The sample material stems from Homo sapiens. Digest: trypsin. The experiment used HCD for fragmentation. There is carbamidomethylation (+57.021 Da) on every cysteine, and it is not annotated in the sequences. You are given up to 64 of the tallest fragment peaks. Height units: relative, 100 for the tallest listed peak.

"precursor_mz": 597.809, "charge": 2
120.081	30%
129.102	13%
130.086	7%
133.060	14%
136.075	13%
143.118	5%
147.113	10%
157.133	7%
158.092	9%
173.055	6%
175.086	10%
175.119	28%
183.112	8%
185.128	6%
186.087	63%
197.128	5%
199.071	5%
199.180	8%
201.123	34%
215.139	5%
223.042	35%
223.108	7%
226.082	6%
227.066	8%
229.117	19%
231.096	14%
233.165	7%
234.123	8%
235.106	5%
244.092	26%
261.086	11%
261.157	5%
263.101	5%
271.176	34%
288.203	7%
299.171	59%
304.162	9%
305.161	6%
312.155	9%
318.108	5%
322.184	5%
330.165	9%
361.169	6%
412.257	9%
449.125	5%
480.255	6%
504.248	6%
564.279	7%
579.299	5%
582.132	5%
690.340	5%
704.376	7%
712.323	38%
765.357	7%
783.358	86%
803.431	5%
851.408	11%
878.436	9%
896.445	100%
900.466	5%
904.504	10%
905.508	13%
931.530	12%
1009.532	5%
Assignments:
175.119 → y1
322.184 → y2
712.323 → y6
783.358 → y7
896.445 → y8
1009.532 → y9
186.087 → b2
299.171 → b3
412.257 → b4
305.161 → y2-NH3
765.357 → y7-H2O
878.436 → y8-H2O
158.092 → a2
271.176 → a3
157.133 → int(AI-CO)
185.128 → int(AI)
120.081 → immonium F
Sequence: (carb)-AAIIADSSTFR (very strong)
Molecular formula: C51H83N15O18
Calculated monoisotopic mass: 1193.6041 Da
Share of listed intensity explained: 53%
Backbone bonds with an ion: 6 of 10
Species: Homo sapiens
Neutral mass: 1193.603 Da